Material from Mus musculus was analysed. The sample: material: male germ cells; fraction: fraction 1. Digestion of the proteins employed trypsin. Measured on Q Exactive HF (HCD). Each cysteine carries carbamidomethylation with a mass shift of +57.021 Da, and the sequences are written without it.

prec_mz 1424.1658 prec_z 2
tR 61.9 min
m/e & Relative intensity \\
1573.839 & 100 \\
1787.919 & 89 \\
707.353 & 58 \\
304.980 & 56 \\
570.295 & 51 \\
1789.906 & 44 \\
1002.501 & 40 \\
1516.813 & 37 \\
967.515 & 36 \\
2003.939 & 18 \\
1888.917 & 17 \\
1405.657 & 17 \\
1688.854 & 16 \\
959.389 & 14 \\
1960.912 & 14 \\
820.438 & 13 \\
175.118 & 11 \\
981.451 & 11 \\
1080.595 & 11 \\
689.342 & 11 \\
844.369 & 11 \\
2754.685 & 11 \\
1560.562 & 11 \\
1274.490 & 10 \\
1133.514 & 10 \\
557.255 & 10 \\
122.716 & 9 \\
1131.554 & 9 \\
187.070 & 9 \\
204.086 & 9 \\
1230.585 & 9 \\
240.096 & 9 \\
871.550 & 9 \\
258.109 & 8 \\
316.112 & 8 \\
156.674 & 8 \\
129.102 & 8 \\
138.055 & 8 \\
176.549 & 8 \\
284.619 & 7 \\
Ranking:
#1 IGEEQSAEDAEDGPPELLFIHGGHTAK | 0.90
PTMs: none; Formula: C123H187N33O45; Calculated monoisotopic mass: 2846.3359 Da; Share of listed intensity explained: 59%; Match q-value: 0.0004; Protein: Histone-binding protein RBBP7 (Rbbp7, Q60973); Position in protein: 349-375; Taxon: Mus musculus; Measured neutral mass: 2846.317 Da
Peak assignments: 129.102 = y1-H2O | 187.070 = int GE | 240.096 = int EQ-H2O | 258.109 = int EQ | 316.112 = int GEE | 557.255 = b5 | 570.295 = y6 | 689.342 = y7-H2O | 707.353 = y7 | 820.438 = y8 | 844.369 = b8 | 959.389 = b9 | 967.515 = y9 | 1002.501 = y19^2 | 1080.595 = y10 | 1274.490 = b12 | 1516.813 = y14 | 1573.839 = y15 | 1688.854 = y16 | 1888.917 = y18 | 2003.939 = y19